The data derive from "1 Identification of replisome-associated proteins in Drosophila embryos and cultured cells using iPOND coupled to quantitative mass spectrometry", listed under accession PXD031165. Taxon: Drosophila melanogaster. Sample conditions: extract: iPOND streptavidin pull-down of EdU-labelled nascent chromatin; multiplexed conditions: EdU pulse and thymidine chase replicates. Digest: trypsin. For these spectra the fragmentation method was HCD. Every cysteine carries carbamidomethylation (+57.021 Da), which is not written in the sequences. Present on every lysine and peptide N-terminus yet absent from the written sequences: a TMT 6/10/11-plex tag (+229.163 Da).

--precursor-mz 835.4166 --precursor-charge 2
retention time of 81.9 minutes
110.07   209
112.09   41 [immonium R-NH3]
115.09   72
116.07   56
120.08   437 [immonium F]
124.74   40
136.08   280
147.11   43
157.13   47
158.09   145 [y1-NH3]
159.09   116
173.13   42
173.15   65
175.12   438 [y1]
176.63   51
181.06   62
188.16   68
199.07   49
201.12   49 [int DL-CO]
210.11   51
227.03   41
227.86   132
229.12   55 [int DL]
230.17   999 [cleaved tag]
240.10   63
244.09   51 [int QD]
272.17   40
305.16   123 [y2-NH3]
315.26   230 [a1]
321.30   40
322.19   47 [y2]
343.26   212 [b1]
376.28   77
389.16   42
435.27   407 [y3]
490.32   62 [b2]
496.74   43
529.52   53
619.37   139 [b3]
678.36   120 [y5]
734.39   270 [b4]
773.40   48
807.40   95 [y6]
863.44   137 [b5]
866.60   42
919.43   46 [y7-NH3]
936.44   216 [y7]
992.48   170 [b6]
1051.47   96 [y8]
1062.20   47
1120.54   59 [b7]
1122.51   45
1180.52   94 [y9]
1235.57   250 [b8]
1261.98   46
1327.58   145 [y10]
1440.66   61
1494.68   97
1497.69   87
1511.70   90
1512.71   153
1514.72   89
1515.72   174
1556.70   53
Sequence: LFEDEEQDLFR
How sure: almost certain
Other possibilities: nothing close
PTMs: only the fixed ones
Formula: C72[13C]4H113N16[15N]O25
Calculated mass: 1668.8198 Da
Error: -0.7 ppm
Intensity explained: 65%
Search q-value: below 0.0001
From protein: AT21416p (Past1, Q8T8W3)
Neutral mass: 1668.819 Da
Order taken from the database: none